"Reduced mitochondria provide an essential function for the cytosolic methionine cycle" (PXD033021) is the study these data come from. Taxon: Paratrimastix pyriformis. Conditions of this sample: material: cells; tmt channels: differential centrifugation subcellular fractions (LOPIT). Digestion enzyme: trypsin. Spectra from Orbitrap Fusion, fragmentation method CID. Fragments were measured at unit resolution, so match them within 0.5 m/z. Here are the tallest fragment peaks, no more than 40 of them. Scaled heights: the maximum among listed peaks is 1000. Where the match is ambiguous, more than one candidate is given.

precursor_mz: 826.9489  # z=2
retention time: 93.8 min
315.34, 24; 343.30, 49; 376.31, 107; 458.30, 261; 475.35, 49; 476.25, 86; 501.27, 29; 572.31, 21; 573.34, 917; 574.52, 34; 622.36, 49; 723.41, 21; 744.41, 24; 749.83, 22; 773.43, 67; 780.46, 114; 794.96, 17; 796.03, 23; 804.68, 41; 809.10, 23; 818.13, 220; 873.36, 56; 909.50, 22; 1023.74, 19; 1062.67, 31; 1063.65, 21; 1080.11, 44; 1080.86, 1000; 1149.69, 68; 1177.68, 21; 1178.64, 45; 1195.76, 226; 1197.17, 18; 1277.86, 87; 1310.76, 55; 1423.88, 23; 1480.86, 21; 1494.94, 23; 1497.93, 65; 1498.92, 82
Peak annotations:
ion	m/z
a_1	315.34
b_1	343.30
y_1	376.31
b_2	458.30
y_2	475.35
b_3	573.34
b_3 isotope	574.52
y_3	622.36
y_4	723.41
b_5	744.41
y_5	780.46
parent-H2O++	818.13
b_6	873.36
y_6	909.50
y_7	1023.74
y_8-H2O	1062.67
y_8	1080.86
y_9-H2O	1177.68
y_9	1195.76
b_10	1277.86
y_10	1310.76
Suggested sequence: (+229.16)-LDN(+0.98)GNEGTFVK(+229.16) [very strong, 98%]
PTMs: a TMT 6/10/11-plex tag on the N-terminus, deamidation on N3 and a TMT 6/10/11-plex tag on K11
Formula: C67[13C]8H119N15[15N]2O24
Theoretical neutral mass: 1651.8823 Da
Mass error: +0.6 ppm
Share of listed intensity explained: 82%
Bond coverage: 10 of 10
Taxon: Paratrimastix pyriformis
Stretches of unproven order: none